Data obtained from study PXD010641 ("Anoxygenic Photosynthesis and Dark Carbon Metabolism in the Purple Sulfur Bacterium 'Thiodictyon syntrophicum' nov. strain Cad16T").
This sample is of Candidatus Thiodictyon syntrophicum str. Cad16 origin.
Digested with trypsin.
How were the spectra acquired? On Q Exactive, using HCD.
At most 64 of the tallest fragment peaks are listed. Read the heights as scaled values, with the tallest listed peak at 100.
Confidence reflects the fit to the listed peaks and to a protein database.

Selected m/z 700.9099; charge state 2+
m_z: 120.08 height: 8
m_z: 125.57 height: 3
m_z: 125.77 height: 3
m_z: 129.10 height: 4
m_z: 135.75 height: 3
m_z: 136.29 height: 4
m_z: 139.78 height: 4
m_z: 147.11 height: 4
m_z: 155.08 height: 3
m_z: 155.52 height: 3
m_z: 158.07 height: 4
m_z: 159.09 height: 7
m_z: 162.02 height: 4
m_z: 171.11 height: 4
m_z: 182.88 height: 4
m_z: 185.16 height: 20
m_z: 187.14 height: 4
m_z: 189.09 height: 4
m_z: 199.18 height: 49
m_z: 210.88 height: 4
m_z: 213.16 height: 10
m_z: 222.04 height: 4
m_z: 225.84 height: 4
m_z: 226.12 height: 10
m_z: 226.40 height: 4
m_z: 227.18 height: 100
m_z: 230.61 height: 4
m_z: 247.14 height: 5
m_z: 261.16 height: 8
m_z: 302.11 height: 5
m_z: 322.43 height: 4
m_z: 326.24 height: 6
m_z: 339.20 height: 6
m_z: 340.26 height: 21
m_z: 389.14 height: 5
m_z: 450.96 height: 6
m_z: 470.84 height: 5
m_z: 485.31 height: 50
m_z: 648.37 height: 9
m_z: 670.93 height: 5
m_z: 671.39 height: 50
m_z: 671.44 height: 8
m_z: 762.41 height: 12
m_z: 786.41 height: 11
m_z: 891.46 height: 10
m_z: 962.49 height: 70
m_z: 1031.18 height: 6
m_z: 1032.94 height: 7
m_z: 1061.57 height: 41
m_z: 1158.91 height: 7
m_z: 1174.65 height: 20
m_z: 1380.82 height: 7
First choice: LLLVAENYPQLK (0.99)
Modified residues: none
Chemical formula: C66H109N15O18
Error: -1.6 ppm
Share of listed intensity explained: 67%
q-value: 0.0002
Protein match: LemA family protein (THSYN_29565, A0A2K8UHT9)
Precursor neutral mass: 1399.805 Da
Peak assignments:
m_z: 120.08 height: 8 label: none
m_z: 125.57 height: 3 label: none
m_z: 125.77 height: 3 label: none
m_z: 129.10 height: 4 label: y1-H2O
m_z: 135.75 height: 3 label: none
m_z: 136.29 height: 4 label: none
m_z: 139.78 height: 4 label: none
m_z: 147.11 height: 4 label: y1
m_z: 155.08 height: 3 label: none
m_z: 155.52 height: 3 label: none
m_z: 158.07 height: 4 label: none
m_z: 159.09 height: 7 label: none
m_z: 162.02 height: 4 label: none
m_z: 171.11 height: 4 label: internal-VA
m_z: 182.88 height: 4 label: none
m_z: 185.16 height: 20 label: internal-LV-CO
m_z: 187.14 height: 4 label: none
m_z: 189.09 height: 4 label: none
m_z: 199.18 height: 49 label: a2
m_z: 210.88 height: 4 label: none
m_z: 213.16 height: 10 label: internal-LV
m_z: 222.04 height: 4 label: none
m_z: 225.84 height: 4 label: none
m_z: 226.12 height: 10 label: internal-PQ
m_z: 226.40 height: 4 label: none
m_z: 227.18 height: 100 label: b2
m_z: 230.61 height: 4 label: none
m_z: 247.14 height: 5 label: none
m_z: 261.16 height: 8 label: none
m_z: 302.11 height: 5 label: none
m_z: 322.43 height: 4 label: none
m_z: 326.24 height: 6 label: internal-LLV
m_z: 339.20 height: 6 label: internal-PQL
m_z: 340.26 height: 21 label: b3
m_z: 389.14 height: 5 label: none
m_z: 450.96 height: 6 label: none
m_z: 470.84 height: 5 label: none
m_z: 485.31 height: 50 label: y4
m_z: 648.37 height: 9 label: y5
m_z: 670.93 height: 5 label: none
m_z: 671.39 height: 50 label: none
m_z: 671.44 height: 8 label: none
m_z: 762.41 height: 12 label: y6
m_z: 786.41 height: 11 label: none
m_z: 891.46 height: 10 label: y7
m_z: 962.49 height: 70 label: y8
m_z: 1031.18 height: 6 label: none
m_z: 1032.94 height: 7 label: none
m_z: 1061.57 height: 41 label: y9
m_z: 1158.91 height: 7 label: none
m_z: 1174.65 height: 20 label: y10
m_z: 1380.82 height: 7 label: none